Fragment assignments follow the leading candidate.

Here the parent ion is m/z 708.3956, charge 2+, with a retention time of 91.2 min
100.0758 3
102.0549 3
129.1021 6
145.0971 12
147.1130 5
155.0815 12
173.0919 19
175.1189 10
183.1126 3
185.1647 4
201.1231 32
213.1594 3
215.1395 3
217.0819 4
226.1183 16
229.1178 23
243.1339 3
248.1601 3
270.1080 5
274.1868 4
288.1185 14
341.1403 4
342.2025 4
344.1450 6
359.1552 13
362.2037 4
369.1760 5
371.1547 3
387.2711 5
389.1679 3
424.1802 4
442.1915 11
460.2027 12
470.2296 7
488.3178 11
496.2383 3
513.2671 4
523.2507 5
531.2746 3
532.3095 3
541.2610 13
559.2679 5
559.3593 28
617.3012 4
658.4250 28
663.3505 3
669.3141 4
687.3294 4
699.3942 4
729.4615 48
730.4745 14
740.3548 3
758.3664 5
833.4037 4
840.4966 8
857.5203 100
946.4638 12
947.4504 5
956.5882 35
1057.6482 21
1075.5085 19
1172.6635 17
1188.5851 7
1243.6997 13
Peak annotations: y1 +R at 175.1189, y2 +V at 274.1868, y3 +L at 387.2711, y4 +T at 488.3178, y5 +A at 559.3593, y6 +V at 658.4250, y7 +A at 729.4615, y8 +Q at 857.5203, y9 +V at 956.5882, y11 +DT at 1172.6635, y12 +A at 1243.6997, b2 +AT at 173.0919, b4 +AD at 359.1552, b5 +T at 460.2027, b6 +V at 559.2679, b7 +Q at 687.3294, b8 +A at 758.3664, y8-NH3 at 840.4966, b2-H2O at 155.0815, b3-H2O at 226.1183, b5-H2O at 442.1915, b6-H2O at 541.2610, b7-H2O at 669.3141, b8-H2O at 740.3548, a2 at 145.0971, a6 at 531.2746, precursor-H2O++ at 699.3942, int TV-H2O at 183.1126, int LV-CO at 185.1647, int TV at 201.1231, int LV at 213.1594, int TL at 215.1395, int DT at 217.0819, int TAD-H2O at 270.1080, int TAD at 288.1185, int TADT at 389.1679
Ranked matches:
1. ATADTVQAVATLVR (99%)
Formula: C60H106N18O21 | Calculated monoisotopic mass: 1414.7780 Da | Precursor mass error: -0.9 ppm | Matched intensity: 73% | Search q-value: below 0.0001 | Precursor neutral mass: 1414.777 Da | Residues whose order the peaks leave open: A1-T2
Another precursor seems to contribute: VEDLTENEWDKVMAVNTK, charge 3, m/z 707.68; its peaks: y1 at 147.1130, b2 at 229.1178, y2 at 248.1601, b3 at 344.1450, y3 at 362.2037, y5 at 532.3095, y6 at 663.3505

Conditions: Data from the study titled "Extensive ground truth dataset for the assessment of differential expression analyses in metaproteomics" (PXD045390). The peptides come from proteins digested with trypsin. Spectra were acquired by HCD fragmentation; the instrument was Orbitrap Exploris 480.